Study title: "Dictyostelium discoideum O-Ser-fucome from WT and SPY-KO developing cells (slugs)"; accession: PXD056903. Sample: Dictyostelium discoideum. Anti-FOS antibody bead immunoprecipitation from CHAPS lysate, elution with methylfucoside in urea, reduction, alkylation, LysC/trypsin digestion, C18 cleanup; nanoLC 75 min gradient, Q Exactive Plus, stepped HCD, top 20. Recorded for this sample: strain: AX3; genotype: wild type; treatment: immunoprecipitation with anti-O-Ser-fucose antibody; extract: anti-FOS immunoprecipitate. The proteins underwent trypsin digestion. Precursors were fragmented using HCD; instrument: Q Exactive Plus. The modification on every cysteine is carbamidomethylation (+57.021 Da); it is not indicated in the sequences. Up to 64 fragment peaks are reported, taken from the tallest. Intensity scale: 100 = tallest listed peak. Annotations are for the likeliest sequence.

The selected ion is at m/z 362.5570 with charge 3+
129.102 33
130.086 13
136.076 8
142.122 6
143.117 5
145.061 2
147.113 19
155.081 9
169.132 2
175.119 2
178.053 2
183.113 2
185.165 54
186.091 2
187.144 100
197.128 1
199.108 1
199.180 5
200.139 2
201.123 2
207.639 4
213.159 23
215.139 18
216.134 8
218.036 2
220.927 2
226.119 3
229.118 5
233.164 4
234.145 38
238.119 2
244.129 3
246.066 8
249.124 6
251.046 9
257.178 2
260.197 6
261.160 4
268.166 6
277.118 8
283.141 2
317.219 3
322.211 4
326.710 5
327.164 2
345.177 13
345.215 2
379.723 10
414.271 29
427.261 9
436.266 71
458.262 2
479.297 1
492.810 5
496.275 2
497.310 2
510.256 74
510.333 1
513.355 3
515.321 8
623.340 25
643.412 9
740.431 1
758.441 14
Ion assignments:
  147.113 y_1
  260.197 y_2
  317.219 y_3
  414.271 y_4
  207.639 y_4²⁺
  515.321 y_5
  643.412 y_6
  322.211 y_6²⁺
  758.441 y_7
  379.723 y_7²⁺
  436.266 y_8²⁺
  492.810 y_9²⁺
  215.139 b_2
  129.102 y_1-H2O
  130.086 y_1-NH3
  497.310 y_5-H2O
  740.431 y_7-H2O
  427.261 y_8-H2O²⁺
  197.128 b_2-H2O
  187.144 a_2
  155.081 internal-PG
  199.108 internal-TP
  201.123 internal-ID-CO
  216.134 internal-DK-CO
  229.118 internal-ID
  244.129 internal-DK
  268.166 internal-PGL
  327.164 internal-DKT-H2O
  345.177 internal-DKT
  458.262 internal-IDKT
Assignment: TIIDKTPGLK
Estimated probability: 99%
Molecular formula: C49H88N12O15 | Calculated mass: 1084.6492 Da | Error: -0.0 ppm | Matched intensity: 56% | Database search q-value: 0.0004 | Protein: ATP synthase peripheral stalk subunit OSCP, mitochondrial (atp5po, Q54RA8) | Residues: 115-124 | Taxon: Dictyostelium discoideum